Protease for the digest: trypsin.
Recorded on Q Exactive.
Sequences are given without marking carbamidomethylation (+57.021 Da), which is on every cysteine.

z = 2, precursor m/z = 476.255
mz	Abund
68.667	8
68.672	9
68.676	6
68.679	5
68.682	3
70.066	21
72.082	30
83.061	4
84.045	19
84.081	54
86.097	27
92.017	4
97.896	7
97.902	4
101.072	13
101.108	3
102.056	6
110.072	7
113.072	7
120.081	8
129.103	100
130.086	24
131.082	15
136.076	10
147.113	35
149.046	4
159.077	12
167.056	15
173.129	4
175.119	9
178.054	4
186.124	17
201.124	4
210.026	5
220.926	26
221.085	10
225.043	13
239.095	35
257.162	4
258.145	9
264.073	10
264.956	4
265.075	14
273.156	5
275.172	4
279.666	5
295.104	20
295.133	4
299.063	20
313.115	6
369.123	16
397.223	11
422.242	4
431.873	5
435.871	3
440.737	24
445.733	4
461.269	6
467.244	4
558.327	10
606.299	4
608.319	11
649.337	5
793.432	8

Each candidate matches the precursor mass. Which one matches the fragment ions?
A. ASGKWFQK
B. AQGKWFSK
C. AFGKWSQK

Final answer: A, ASGKWFQK.

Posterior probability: 0.99
Matched peaks: 147.113 is y1, 275.172 is y2, 422.242 is y3, 608.319 is y4, 793.432 is y6, 397.223 is y6^2, 440.737 is y7^2, 159.077 is b2, 129.103 is y1-18, 130.086 is y1-17, 257.162 is y2-18, 258.145 is y2-17, 131.082 is a2, 273.156 is internal SGK, 84.045 is immonium Q-17, 84.081 is immonium K-17, 101.072 is immonium Q, 101.108 is immonium K, 120.081 is immonium F